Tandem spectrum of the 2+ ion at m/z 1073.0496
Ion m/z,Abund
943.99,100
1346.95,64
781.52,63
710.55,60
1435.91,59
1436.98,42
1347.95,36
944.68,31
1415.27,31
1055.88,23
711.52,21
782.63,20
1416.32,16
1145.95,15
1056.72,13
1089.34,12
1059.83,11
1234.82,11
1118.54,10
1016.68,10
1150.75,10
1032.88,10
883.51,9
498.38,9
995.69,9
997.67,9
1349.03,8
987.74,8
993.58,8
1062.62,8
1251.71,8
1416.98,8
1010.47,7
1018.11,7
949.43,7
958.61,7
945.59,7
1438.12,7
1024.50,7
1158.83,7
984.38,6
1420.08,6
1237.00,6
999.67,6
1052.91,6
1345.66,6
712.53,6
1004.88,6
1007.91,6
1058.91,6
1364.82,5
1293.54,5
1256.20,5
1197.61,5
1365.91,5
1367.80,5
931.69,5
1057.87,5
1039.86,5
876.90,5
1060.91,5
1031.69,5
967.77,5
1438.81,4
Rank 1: (+42.01)-AVNLSEAFLYTLAPDPEPR 90%
PTMs: acetylation on the N-terminus; Elemental formula: C98H149N23O31; Bonds covered: 7 of 18; Precursor neutral mass: 2144.085 Da; Residues whose order the peaks leave open: V2-L9, P14-D15, P16-R19
Fragment ions:
m/z 498.38: y_4
m/z 710.55: y_6
m/z 711.52: y_6 iso1
m/z 781.52: y_7
m/z 782.63: y_7 iso1
m/z 987.74: b_9
m/z 995.69: y_9
m/z 1016.68: y_18++
m/z 1150.75: b_10
m/z 1158.83: y_10
m/z 1234.82: b_11-NH3
m/z 1251.71: b_11
m/z 1364.82: b_12
m/z 1365.91: b_12 iso1
m/z 1435.91: b_13
m/z 1436.98: b_13 iso1

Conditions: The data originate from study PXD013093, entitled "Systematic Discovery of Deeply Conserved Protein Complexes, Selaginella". Taxon: Selaginella moellendorffii. Conditions of this sample: run type: fraction series; material: green tissue; extract: native protein extract, size exclusion chromatography; fraction: SEC fraction 12. Proteolysis was carried out with trypsin. MS used: Orbitrap Fusion Lumos. Expect fragment mass errors of up to 0.5 m/z.